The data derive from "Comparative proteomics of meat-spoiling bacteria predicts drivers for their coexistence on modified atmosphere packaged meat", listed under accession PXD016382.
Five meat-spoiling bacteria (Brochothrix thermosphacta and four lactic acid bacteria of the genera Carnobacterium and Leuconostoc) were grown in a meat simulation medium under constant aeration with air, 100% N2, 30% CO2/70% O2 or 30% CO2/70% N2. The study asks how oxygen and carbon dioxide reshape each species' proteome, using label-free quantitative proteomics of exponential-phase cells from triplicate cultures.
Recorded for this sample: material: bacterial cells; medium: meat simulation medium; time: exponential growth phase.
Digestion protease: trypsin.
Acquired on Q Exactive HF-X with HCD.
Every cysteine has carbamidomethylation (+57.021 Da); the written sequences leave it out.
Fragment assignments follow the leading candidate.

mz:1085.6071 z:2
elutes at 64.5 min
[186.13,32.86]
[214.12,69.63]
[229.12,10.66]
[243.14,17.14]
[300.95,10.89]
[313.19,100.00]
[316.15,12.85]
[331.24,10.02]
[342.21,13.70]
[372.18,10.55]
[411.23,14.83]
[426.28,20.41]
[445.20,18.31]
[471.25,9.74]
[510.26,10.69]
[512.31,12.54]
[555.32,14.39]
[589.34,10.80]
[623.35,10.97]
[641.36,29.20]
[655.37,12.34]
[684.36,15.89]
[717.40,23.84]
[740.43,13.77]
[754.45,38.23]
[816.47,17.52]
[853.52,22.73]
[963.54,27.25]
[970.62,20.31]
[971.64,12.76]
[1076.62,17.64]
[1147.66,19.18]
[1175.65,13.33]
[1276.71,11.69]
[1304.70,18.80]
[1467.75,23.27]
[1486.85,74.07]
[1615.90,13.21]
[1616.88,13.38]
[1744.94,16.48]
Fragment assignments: a2 = 186.13 | b2 = 214.12 | internal IE = 243.14 | b3 = 313.19 | internal VIE = 342.21 | internal IEE = 372.18 | internal PLEA = 411.23 | b4 = 426.28 | internal VIEE = 471.25 | b5 = 555.32 | y5 = 589.34 | b6 = 684.36 | y6 = 717.40 | y7 = 816.47 | y8 = 963.54 | y9 = 1076.62 | y10 = 1147.66 | y11 = 1276.71 | y13 = 1486.85 | y14 = 1615.90 | y15 = 1744.94
Call: NVVIEEPLEALFVQNSQIK
Certainty: secure, 99%
Competing matches: none in contention
Molecular formula: C98H160N24O31 | Calculated monoisotopic mass: 2169.1681 Da | Share of listed intensity explained: 64% | Bonds covered: 12 of 18 | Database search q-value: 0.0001 | From protein: Fe-S cluster assembly protein SufD (sufD, A0AAW9JWN3) | Location: 156-174 | Neutral mass: 2169.200 Da | Order not shown by the fragments: N1-V2, P7-L8, N15-K19
Probably mixed in: SDLEMQYETLQEELMALK, 2+, precursor 1086.03. Ions: b3 = 316.15 | y3 = 331.24 | b4 = 445.20 | y10 = 1175.65 | y11 = 1304.70